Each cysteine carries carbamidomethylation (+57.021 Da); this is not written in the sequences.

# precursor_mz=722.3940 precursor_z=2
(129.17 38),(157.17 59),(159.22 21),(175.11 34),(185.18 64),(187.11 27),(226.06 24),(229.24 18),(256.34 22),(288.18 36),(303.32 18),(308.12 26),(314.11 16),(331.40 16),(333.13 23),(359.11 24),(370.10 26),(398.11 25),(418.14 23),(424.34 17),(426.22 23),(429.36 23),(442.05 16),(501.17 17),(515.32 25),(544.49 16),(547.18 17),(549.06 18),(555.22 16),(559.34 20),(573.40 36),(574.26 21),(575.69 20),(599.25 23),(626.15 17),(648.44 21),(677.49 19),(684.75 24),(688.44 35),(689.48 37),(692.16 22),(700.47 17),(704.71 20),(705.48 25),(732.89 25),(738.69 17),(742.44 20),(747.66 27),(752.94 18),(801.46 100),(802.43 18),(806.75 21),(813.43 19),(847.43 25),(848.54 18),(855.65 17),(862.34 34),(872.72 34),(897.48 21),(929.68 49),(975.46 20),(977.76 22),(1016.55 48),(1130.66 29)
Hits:
1. ALAAAAIDVSETVGR: 99%
Modified residues: none | Molecular formula: C61H106N18O22 | Calculated mass: 1442.7729 Da | Explained intensity: 21% | Protein's organism: Methylorubrum extorquens | Precursor neutral mass: 1442.773 Da | Residues whose order the peaks leave open: A1-L2, D8-V9, S10-T12, V13-G14
Fragment annotation: 157.17: a2, 175.11: y1, 185.18: b2, 256.34: b3, 314.11: y3-17, 331.40: y3, 370.10: a5, 398.11: b5, 559.34: y11^2, 648.44: y6, 862.34: y8, 975.46: y9

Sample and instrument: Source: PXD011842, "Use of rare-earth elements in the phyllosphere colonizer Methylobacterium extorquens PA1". Source species: Methylorubrum extorquens PA1. Recorded for this sample: strain: PA1; material: bacterial cells. Protein cleavage by trypsin. Spectra were recorded on Orbitrap Fusion using HCD fragmentation. Expect fragment mass errors of up to 0.5 m/z.